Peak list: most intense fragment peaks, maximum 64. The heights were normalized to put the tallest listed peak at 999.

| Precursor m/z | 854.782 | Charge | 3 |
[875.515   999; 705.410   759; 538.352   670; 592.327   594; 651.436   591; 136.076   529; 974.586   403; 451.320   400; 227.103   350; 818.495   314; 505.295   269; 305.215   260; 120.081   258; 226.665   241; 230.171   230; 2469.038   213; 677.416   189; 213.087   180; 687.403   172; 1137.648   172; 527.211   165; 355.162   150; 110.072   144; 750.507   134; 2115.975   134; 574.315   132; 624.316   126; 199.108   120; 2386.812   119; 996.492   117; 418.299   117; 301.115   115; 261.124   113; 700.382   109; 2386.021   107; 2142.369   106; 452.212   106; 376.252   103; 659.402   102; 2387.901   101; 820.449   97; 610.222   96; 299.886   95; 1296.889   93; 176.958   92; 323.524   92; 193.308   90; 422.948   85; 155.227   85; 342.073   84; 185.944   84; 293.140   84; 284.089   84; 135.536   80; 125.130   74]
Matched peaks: 136.076 imm. Y, 199.108 internal PE-CO, 227.103 internal PE, 261.124 internal YP, 301.115 internal QGD, 305.215 tag ion, 355.162 internal PEQ, 376.252 b1, 451.320 y1, 505.295 b2, 527.211 internal PEQGD, 538.352 y2, 574.315 b3-H2O, 592.327 b3, 651.436 y3, 677.416 a4, 687.403 b4-H2O, 705.410 b4, 750.507 y4, 818.495 b5, 875.515 b6, 974.586 b7, 1137.648 b8
Likeliest peptide: [TMTpro]-AESLIGVYPEQGDC[Methylthio]VISK[TMTpro]
Reliability: 0.99
Modified residues: a TMTpro tag on the N-terminus, methylthio (MMTS) blocking on C14 and a TMTpro tag on K18; Molecular formula: C100[13C]14H186N22[15N]4O35S2; Bonds covered: 12 of 17; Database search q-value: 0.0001; Neutral mass: 2561.324 Da

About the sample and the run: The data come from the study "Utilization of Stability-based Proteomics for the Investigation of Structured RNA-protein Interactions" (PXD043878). Sampled organism(s): Homo sapiens. The sample: strain: LNCaP; material: nuclear lysate. Protease for the digest: trypsin. Setup: Orbitrap Exploris 480, HCD.